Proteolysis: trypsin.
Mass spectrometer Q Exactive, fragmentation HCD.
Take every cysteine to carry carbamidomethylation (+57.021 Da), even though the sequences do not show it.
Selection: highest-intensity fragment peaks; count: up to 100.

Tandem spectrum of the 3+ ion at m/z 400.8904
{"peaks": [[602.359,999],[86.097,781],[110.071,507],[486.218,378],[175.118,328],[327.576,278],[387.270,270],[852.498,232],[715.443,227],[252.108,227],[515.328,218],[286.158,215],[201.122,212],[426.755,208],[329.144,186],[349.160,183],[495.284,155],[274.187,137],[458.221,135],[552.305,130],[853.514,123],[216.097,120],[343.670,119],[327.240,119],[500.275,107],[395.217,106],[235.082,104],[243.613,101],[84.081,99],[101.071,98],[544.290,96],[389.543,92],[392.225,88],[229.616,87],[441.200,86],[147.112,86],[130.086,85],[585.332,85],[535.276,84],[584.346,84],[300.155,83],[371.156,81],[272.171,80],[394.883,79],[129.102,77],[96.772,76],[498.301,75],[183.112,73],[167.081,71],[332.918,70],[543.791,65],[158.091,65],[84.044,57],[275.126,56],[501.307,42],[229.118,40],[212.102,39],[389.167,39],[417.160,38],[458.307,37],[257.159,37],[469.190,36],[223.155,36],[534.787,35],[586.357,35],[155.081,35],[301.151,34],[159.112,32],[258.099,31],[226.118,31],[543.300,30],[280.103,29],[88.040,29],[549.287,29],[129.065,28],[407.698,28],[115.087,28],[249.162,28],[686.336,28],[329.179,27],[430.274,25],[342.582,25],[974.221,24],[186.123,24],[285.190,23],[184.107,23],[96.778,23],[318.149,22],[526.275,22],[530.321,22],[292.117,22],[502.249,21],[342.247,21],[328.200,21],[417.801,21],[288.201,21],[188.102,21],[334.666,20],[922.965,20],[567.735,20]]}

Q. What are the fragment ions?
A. imm(Q-17) = 84.044; imm(L/I) = 86.097; imm(Q) = 101.071; imm(H) = 110.071; y1-17 = 158.091; y1 = 175.118; internal IS-18 = 183.112; a2 = 184.107; internal SQ-28 = 188.102; internal IS = 201.122; b2 = 212.102; internal SQ = 216.097; b4^2 = 243.613; internal NH = 252.108; y2-17 = 257.159; y2 = 274.187; internal HH = 275.126; b5^2 = 300.155; internal ISQ = 329.179; b6-18^2 = 334.666; b6^2 = 343.670; b3 = 349.160; y3 = 387.270; internal NHH = 389.167; parent-18^3 = 394.883; parent-17^3 = 395.217; b7^2 = 407.698; y7^2 = 426.755; a4 = 458.221; b4-17 = 469.190; b4 = 486.218; y8^2 = 495.284; y4-17 = 498.301; internal NHHI = 502.249; y4 = 515.328; y9-18^2 = 543.300; y9-17^2 = 543.791; y9^2 = 552.305; y5-18 = 584.346; y5-17 = 585.332; y5 = 602.359; b6 = 686.336; y6 = 715.443; y7 = 852.498

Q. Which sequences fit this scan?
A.
  PNHHISQIVR - very high

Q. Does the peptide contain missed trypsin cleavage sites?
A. It has none.

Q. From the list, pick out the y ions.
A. y1, y2, y3, y4, y5, y6, y7, y8 and y9.